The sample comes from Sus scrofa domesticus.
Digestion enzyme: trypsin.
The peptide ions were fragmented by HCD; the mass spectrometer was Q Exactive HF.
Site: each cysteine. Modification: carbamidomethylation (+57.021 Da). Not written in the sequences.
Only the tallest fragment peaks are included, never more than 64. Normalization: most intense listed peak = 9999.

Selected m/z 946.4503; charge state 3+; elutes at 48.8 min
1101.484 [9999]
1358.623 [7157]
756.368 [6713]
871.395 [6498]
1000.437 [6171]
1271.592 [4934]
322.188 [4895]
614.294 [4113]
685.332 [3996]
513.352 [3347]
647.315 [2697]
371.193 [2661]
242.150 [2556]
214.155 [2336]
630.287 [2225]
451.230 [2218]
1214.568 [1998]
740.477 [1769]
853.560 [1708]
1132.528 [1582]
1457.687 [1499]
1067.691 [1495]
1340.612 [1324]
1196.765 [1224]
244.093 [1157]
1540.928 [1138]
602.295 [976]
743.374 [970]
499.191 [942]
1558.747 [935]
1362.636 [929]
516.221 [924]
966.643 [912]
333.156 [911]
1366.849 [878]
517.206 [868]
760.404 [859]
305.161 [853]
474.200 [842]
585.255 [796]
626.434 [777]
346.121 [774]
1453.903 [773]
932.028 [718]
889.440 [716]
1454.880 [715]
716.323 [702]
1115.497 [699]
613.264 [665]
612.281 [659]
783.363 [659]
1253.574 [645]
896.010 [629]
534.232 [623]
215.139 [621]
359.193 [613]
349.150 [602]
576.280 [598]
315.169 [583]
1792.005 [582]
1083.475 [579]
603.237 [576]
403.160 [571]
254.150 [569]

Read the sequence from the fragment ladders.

The neutral mass is 2836.329 Da for the 3+ precursor at m/z 946.4503.

y ladder, read from the C-terminal end, beginning with water plus a proton (19.018):
y2 322.188: +303.170 = possibly F + R (order not shown)
y3 451.230: +129.042 = E
y4 614.294: +163.064 = Y
y5 685.332: +71.038 = A
y6 756.368: +71.036 = A
y7 871.395: +115.027 = D
y8 1000.437: +129.042 = E
y9 1101.484: +101.047 = T
y10 1214.568: +113.084 = L/I
y11 1271.592: +57.024 = G
y12 1358.623: +87.031 = S
y13 1457.687: +99.064 = V
y14 1558.747: +101.060 = T
Between the last y ion and the whole peptide (MH+): 1278.59 = residues not identified by this step

b fragments, read from the N-terminus, starting with one proton (1.007):
b? 333.156: +332.149 = residues not identified by this step
b? 534.232: +201.076 = possibly N + S (order not shown)
b? 647.315: +113.083 = L/I
b? 760.404: +113.089 = L/I
b? 889.440: +129.036 = E
b? 1132.528: +243.088 = possibly D + Q, or E + N, or G + W (order not shown)

Between the cleavages of b 1132.528 and y 1558.747, by the precursor mass: 147.07 = F

Combined: [332.149 Da][201.076 Da]LLE[243.088 Da]FTVSGLTEDAAYE[303.170 Da]. These steps give only the mass of each gap. Mass does not tell L from I, so L stands for either.

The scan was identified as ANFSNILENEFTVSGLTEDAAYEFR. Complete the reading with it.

332.149 Da is ANF, whose residues add up to 332.148.
201.076 Da is SN, whose residues add up to 201.075.
243.088 Da is NE, whose residues add up to 243.086.
303.170 Da is FR, whose residues add up to 303.170.
Its calculated mass is 2836.319 Da, and the precursor gives 2836.329.

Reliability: almost certain, 99%
Peak assignments: LT internal at 215.139, EN internal at 244.093, a3 at 305.161, SNI internal at 315.169, y2 at 322.188, b3 at 333.156, NFS internal at 349.150, SGLT internal at 359.193, b4-NH3 at 403.160, y3 at 451.230, b5-H2O at 516.221, b5-NH3 at 517.206, b5 at 534.232, y4 at 614.294, b6-NH3 at 630.287, b6 at 647.315, y5 at 685.332, b7-NH3 at 743.374, y6 at 756.368, b7 at 760.404, y7 at 871.395, b8 at 889.440, y8 at 1000.437, y9-H2O at 1083.475, y9 at 1101.484, b10-NH3 at 1115.497, b10 at 1132.528, y10 at 1214.568, y11-H2O at 1253.574, y11 at 1271.592, y12-H2O at 1340.612, y12 at 1358.623, b12-H2O at 1362.636, y13 at 1457.687, y14 at 1558.747